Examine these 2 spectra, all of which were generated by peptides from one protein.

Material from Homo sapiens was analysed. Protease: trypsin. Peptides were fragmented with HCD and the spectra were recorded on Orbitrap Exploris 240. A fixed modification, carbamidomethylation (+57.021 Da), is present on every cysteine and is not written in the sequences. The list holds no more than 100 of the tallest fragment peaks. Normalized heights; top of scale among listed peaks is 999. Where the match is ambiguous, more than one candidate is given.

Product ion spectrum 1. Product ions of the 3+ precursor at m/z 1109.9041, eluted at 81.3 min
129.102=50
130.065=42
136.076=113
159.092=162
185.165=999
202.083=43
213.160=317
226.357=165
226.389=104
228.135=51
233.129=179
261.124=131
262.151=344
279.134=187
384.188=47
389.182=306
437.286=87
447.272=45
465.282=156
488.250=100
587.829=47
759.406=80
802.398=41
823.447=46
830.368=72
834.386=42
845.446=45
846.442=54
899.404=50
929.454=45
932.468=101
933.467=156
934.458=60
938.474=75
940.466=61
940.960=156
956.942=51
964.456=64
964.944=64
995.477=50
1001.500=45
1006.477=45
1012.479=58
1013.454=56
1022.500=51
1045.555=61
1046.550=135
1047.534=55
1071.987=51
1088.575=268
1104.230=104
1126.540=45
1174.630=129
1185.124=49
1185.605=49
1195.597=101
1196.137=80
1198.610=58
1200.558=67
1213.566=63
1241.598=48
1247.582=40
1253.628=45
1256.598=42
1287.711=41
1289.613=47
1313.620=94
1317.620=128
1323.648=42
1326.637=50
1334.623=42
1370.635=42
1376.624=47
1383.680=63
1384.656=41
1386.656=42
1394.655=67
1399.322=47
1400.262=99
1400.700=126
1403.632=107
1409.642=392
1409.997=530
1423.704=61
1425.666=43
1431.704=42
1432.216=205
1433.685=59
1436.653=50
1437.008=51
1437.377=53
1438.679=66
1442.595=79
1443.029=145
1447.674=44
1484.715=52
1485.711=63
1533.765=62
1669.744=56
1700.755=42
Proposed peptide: IITHPNFN[Deamidated]GNTLDNDIM[Oxidation]LIKLSSPATLN[Deamidated]SR - 95%
What each peak is: y_2 at 262.151 | a_4 at 437.286 | b_4-H2O at 447.272 | b_4 at 465.282 | y_11++ at 587.829 | y_7 at 759.406 | b_7 at 823.447 | b_15++ at 834.386 | y_8 at 846.442 | y_9 at 933.467 | b_8 at 938.474 | b_17++ at 964.456 | b_9 at 995.477 | b_18-NH3++ at 1012.479 | y_10 at 1046.550 | precursor-CH4SO+++ at 1088.575 | precursor-NH3+++ at 1104.230 | y_11 at 1174.630 | y_22++ at 1195.597 | y_12 at 1287.711 | b_12 at 1323.648 | y_24++ at 1326.637 | y_25++ at 1383.680 | y_26-NH3++ at 1423.704 | y_26++ at 1432.216 | b_13 at 1438.679 | b_28++ at 1533.765

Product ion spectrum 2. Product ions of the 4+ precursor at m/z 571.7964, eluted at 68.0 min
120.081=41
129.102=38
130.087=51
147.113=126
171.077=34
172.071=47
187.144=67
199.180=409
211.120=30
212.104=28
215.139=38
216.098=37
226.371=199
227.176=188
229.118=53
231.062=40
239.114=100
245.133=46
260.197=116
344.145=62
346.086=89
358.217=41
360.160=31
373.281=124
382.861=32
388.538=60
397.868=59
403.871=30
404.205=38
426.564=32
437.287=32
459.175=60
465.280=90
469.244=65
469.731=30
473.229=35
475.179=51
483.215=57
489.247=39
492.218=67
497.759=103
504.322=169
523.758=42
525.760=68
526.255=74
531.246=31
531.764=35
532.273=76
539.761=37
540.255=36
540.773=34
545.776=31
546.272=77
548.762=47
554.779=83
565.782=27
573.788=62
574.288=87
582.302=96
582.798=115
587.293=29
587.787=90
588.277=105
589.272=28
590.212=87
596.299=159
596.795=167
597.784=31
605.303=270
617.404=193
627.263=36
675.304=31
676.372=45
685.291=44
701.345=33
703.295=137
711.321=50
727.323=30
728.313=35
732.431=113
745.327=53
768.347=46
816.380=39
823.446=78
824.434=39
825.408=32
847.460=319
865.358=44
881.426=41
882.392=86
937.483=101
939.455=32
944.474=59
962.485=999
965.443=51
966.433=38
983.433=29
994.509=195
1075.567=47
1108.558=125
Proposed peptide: IITHPNFNGNTLDN[Deamidated]DIMLIK - 99%
What each peak is: imm(F) at 120.081 | y_1-H2O at 129.102 | y_1-NH3 at 130.087 | y_1 at 147.113 | int(NG) at 172.071 | y_3++ at 187.144 | a_2 at 199.180 | int(TH-CO) at 211.120 | int(PN) at 212.104 | int(IT) at 215.139 | int(NT) at 216.098 | b_2 at 227.176 | int(LD) at 229.118 | int(DN[Deamidated]) at 231.062 | int(TH) at 239.114 | int(IM) at 245.133 | y_2 at 260.197 | int(LDN[Deamidated]) at 344.145 | int(DN[Deamidated]D) at 346.086 | int(IML) at 358.217 | int(DIM) at 360.160 | y_3 at 373.281 | a_4 at 437.287 | int(LDN[Deamidated]D) at 459.175 | b_4 at 465.280 | b_8++ at 469.244 | y_8-NH3++ at 473.229 | b_9-NH3++ at 489.247 | b_9++ at 497.759 | y_4 at 504.322 | b_10-H2O++ at 545.776 | b_10-NH3++ at 546.272 | b_10++ at 554.779 | b_11-H2O++ at 596.299 | b_11-NH3++ at 596.795 | b_11++ at 605.303 | y_5 at 617.404 | b_6 at 676.372 | y_6 at 732.431 | b_7 at 823.446 | y_7 at 847.460 | b_8 at 937.483 | y_8-H2O at 944.474 | y_8 at 962.485 | b_9 at 994.509 | y_9 at 1075.567 | b_10 at 1108.558

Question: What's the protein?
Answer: Trypsin (P00761, Sus scrofa).

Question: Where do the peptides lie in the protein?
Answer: IITHPNFNGNTLDNDIMLIK (78-97), IITHPNFNGNTLDNDIMLIKLSSPATLNSR (78-107).

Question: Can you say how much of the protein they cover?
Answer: That is 30 of 231 residues, so 13%.